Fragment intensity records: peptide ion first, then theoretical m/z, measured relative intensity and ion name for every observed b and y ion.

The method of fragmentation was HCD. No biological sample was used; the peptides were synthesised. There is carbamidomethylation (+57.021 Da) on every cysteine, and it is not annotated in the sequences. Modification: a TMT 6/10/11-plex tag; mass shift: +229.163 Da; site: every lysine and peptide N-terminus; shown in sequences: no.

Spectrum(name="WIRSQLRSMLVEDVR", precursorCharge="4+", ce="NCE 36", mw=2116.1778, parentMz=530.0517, data={175.12: (170, "y1"), 274.19: (1000, "y2"), 343.22: (30, "b3++"), 389.21: (20, "y3"), 390.58: (30, "b7+++"), 416.25: (20, "b1"), 450.77: (10, "b5++"), 463.27: (20, "b9+++"), 500.96: (30, "b10+++"), 518.26: (60, "y4"), 529.33: (40, "b2"), 530.29: (890, "y13+++"), 533.98: (40, "b11+++"), 577.00: (70, "b12+++"), 609.34: (40, "y10++"), 615.34: (930, "b13+++"), 617.33: (50, "y5"), 648.36: (20, "b14+++"), 673.37: (10, "y11++"), 694.40: (10, "b9++"), 716.88: (20, "y12++"), 730.41: (20, "y6"), 750.94: (10, "b10++")})

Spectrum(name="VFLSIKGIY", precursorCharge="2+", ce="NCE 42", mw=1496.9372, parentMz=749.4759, data={182.08: (50, "y1"), 329.24: (1000, "b1"), 476.31: (890, "b2"), 573.89: (300, "b6++"), 589.39: (530, "b3"), 602.40: (370, "b7++"), 658.94: (70, "b8++"), 676.42: (810, "b4"), 709.44: (600, "y4"), 789.51: (260, "b5"), 822.53: (220, "y5"), 909.56: (450, "y6"), 1022.64: (190, "y7"), 1169.71: (370, "y8")})

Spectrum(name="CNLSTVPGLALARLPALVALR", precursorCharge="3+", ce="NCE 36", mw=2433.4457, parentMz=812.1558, data={175.12: (910, "y1"), 390.20: (340, "b1"), 504.24: (310, "b2"), 596.90: (90, "y11++"), 617.33: (280, "b3"), 704.36: (210, "b4"), 739.48: (690, "y7"), 766.00: (430, "y15++"), 791.95: (310, "b13++"), 805.41: (460, "b5"), 815.53: (100, "y16++"), 848.49: (140, "b14++"), 852.57: (350, "y8"), 866.05: (200, "y17++"), 904.48: (1000, "b6"), 909.57: (590, "y18++"), 932.54: (270, "b16++"), 966.11: (290, "y19++"), 989.08: (420, "b17++"), 1023.13: (590, "y20++"), 1038.61: (420, "b18++"), 1058.55: (130, "b8"), 1074.13: (650, "b19++"), 1130.67: (490, "b20++"), 1171.63: (90, "b9")})

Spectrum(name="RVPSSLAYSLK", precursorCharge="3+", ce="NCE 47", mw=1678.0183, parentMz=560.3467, data={193.64: (220, "b1++"), 243.17: (30, "b2++"), 291.70: (30, "b3++"), 335.22: (120, "b4++"), 370.23: (70, "y4++"), 376.28: (1000, "y1"), 378.73: (530, "b5++"), 386.27: (360, "b1"), 435.27: (340, "b6++"), 470.79: (260, "b7++"), 485.34: (70, "b2"), 489.36: (440, "y2"), 552.32: (70, "b8++"), 576.39: (680, "y3"), 595.84: (20, "b9++"), 669.42: (50, "b4"), 739.46: (490, "y4"), 756.46: (210, "b5"), 810.49: (110, "y5"), 869.54: (120, "b6"), 940.58: (110, "b7"), 1103.64: (20, "b8")})